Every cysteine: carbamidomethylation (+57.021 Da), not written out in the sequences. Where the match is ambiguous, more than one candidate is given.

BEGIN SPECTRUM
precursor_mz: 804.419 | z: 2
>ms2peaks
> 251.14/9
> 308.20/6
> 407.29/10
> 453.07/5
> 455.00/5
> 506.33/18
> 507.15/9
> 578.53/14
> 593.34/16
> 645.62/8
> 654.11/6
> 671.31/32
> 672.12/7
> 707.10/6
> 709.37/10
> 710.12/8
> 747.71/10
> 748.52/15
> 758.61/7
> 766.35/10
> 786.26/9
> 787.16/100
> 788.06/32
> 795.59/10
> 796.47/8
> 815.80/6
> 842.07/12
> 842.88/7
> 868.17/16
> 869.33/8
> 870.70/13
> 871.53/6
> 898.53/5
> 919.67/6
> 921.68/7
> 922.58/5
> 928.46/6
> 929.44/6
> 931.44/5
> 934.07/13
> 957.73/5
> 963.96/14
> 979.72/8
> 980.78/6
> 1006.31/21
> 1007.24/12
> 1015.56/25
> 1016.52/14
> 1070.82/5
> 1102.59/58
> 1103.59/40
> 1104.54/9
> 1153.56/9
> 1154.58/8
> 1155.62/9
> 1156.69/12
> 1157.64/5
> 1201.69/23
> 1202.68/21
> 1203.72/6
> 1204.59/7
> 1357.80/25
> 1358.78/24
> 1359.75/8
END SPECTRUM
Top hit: LHGVVSPETVDEVAR
Match probability: 0.90
Competing matches: none
Elemental formula: C69H114N20O24; Matched intensity: 39%; Protein match: C2 domain-containing protein (CHLRE_12g498950v5, A8JGI8); Residues: 176-190; Protein's organism: Chlamydomonas reinhardtii
Annotated peaks:
mz,ion
1015.56,y9+
1102.59,y10+
1201.69,y11+
1357.80,y13+
251.14,b2+
308.20,b3+
407.29,b4+
506.33,b5+
593.34,b6+
671.31,y6-NH3+
795.59,precursor-H2O++
672.12,y6-NH3+ isotope
1016.52,y9+ isotope
1103.59,y10+ isotope
1202.68,y11+ isotope
1358.78,y13+ isotope

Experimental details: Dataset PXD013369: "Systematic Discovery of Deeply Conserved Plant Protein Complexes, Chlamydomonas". Source species: Chlamydomonas reinhardtii. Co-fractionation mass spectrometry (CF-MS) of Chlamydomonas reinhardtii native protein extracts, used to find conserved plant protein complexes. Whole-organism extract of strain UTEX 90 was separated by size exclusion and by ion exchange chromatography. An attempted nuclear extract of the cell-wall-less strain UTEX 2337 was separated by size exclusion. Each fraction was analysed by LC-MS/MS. Sample conditions: run type: fraction series; strain: UTEX 2337 (cell wall-less); material: whole cells; extract: nuclear extract (CelLytic PN kit); method: size exclusion fractionation (BioSep-SEC-s4000), Orbitrap Fusion; fraction: 34. Protein digestion was performed with trypsin. The fragment scans are low resolution (about ±0.5 m/z).